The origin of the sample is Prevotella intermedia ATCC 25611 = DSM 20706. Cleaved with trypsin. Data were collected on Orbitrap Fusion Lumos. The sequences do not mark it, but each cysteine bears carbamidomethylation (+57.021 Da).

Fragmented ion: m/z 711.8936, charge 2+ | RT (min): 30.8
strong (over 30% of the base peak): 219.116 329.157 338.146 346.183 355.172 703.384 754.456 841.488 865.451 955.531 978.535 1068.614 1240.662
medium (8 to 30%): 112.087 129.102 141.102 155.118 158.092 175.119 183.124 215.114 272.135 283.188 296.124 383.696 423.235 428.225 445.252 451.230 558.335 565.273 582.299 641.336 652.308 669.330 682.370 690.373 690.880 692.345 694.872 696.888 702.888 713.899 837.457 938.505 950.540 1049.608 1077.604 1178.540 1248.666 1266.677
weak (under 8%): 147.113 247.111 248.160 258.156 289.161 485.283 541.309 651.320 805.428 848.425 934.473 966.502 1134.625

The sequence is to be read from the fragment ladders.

The neutral mass is 1421.773 Da for the 2+ precursor at m/z 711.8936.

The y series goes from the C-terminus, and its starting value is water plus a proton (19.018):
y1 175.119: +156.101 = R
y? 289.161: +114.042 = a gap consistent with N, or G + G
y? 346.183: +57.022 = G
y? 445.252: +99.069 = V
y? 558.335: +113.083 = L/I
y? 754.456: +196.121 = possibly P + V
y? 841.488: +87.032 = S
y? 955.531: +114.043 = N
y? 1068.614: +113.083 = L/I
y? 1240.662: +172.048 = possibly D + G
Taking the last y ion from MH+ leaves 182.12 = R with the terminal +26.02

b ions in order from the N-terminus, measured from a proton (1.007):
b1 183.124: +182.117 = R with the terminal +26.02
b3 355.172: +172.048 = possibly D + G
b5 582.299: +227.127 = possibly A + R, or L/I + N, or Q + V
b6 669.330: +87.031 = S
b8 865.451: +196.121 = possibly P + V
b9 978.535: +113.084 = L/I
b10 1077.604: +99.069 = V
b11 1134.625: +57.021 = G
b? 1248.666: +114.041 = a gap consistent with N, or G + G
Step from the last b ion to MH+ less water: 156.10 = R

That gives [+26.0157]-R<gap 172.048>LNS<gap 196.121>LVG<gap 114.041>R; these steps do not settle the rest. Any L could be I.

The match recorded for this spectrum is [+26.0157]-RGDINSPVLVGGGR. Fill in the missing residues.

172.048 Da is GD, whose residues add up to 172.048.
196.121 Da is PV, whose residues add up to 196.121.
114.041 Da is GG, whose residues add up to 114.043.
Calculated mass 1421.774 Da; observed 1421.773 Da.

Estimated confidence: high
Explained peaks: 355.172 b(3); 1068.614 y(11); 703.384 precursor-NH3++; 754.456 y(8); 346.183 y(4); 338.146 b(3)-NH3; 955.531 y(10); 865.451 b(8); 1240.662 y(13); 978.535 b(9); 841.488 y(9); 329.157 y(4)-NH3; 702.888 precursor-H2O++; 175.119 y(1); 183.124 b(1); 445.252 y(5); 1077.604 b(10); 669.330 b(6); 558.335 y(6); 1049.608 a(10); 158.092 y(1)-NH3; 112.087 imm R-NH3; 950.540 a(9); 837.457 a(8); 565.273 b(5)-NH3; 652.308 b(6)-NH3; 428.225 y(5)-NH3; 272.135 y(3)-NH3; 582.299 b(5); 1248.666 b(13); 938.505 y(10)-NH3; 215.114 y(2)-NH3; 451.230 b(4)-NH3; 641.336 a(6); 383.696 b(7)++; 1134.625 b(11); 289.161 y(3); 848.425 b(8)-NH3; 541.309 y(6)-NH3; 651.320 b(6)-H2O